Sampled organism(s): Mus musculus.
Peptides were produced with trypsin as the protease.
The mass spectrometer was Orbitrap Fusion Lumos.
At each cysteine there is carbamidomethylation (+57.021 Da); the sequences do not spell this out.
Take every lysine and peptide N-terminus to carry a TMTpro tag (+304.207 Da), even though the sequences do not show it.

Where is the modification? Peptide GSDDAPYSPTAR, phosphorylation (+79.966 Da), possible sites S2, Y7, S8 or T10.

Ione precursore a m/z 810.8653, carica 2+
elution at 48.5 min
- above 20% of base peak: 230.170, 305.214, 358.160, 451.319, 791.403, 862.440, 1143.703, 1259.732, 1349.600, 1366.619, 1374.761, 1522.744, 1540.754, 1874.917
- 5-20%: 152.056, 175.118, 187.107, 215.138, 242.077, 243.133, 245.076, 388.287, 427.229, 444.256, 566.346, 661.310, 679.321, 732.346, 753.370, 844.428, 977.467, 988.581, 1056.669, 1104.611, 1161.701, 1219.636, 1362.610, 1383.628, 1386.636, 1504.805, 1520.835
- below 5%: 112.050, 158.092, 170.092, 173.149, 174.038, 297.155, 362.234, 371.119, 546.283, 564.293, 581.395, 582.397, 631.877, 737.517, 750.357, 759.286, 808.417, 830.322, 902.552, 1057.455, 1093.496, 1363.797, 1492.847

The peptide is GS[Phospho]DDAPYSPTAR; the site is S2. y7 at 791.403, y8 at 862.440 and y9 at 977.467 will fit S2 but will not fit Y7. The site that agrees with y7 at 791.403, y8 at 862.440 and y9 at 977.467 is S2 and not S8. On the basis of y7 at 791.403, y8 at 862.440 and y9 at 977.467, the site that fits is S2, not T10.

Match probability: 99%
Fragment ions:
158.092: y1-NH3
175.118: y1
305.214: whole tag
362.234: b1
427.229: y4-NH3
444.256: y4
546.283: b3-H3PO4
661.310: b4-H3PO4
732.346: b5-H3PO4
759.286: b4
791.403: y7
830.322: b5
844.428: y8-H2O
862.440: y8
977.467: y9